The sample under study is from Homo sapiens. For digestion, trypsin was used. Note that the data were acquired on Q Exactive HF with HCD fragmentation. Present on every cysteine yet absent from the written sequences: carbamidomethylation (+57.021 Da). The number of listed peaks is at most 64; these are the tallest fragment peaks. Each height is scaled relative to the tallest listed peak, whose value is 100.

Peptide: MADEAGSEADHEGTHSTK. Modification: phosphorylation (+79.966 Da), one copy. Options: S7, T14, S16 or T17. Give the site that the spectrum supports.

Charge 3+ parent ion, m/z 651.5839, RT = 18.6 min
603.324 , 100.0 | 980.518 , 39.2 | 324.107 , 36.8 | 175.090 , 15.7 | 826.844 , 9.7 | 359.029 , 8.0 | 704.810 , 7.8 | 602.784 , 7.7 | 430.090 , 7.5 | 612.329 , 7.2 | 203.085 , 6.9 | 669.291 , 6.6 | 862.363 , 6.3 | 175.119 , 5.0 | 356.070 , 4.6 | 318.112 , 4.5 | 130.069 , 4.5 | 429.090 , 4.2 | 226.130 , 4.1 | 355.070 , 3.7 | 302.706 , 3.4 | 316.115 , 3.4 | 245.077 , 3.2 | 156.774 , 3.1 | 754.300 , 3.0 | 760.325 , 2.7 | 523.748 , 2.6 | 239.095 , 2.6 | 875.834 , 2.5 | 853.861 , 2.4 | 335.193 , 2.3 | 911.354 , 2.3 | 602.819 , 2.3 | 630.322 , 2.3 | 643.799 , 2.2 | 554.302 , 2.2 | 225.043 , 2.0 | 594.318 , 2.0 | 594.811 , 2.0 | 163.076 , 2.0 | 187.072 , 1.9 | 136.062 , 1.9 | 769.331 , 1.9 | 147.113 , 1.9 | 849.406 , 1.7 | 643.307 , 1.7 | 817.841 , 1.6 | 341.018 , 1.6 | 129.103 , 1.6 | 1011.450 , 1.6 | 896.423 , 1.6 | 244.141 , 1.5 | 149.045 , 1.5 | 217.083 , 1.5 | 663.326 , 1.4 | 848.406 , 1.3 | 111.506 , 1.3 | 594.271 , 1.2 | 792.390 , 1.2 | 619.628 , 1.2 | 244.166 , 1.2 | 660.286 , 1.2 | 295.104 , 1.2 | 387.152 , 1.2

The site is S7, and the peptide is written MADEAGS(ph)EADHEGTHSTK. When tested against y6 at 630.322, y8 at 896.423 and y9 at 1011.450, the placement at S7 holds and the placement at T14 does not. The assignment to S7 agrees with y3 at 335.193, y6 at 630.322 and y9 at 1011.450, while the assignment to S16 does not. It is S7, and not T17, that fits y3 at 335.193, y6 at 630.322 and y9 at 1011.450.

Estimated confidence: 0.99
Matched peaks: 129.103 y1-H2O, 147.113 y1, 175.090 a2, 203.085 b2, 318.112 b3, 335.193 y3, 630.322 y6, 669.291 y13-H3PO4 2+, 704.810 y14-H3PO4 2+, 769.331 y15-H3PO4 2+, 826.844 y16-H3PO4 2+, 862.363 y17-H3PO4 2+, 875.834 y16 2+, 896.423 y8, 911.354 y17 2+, 1011.450 y9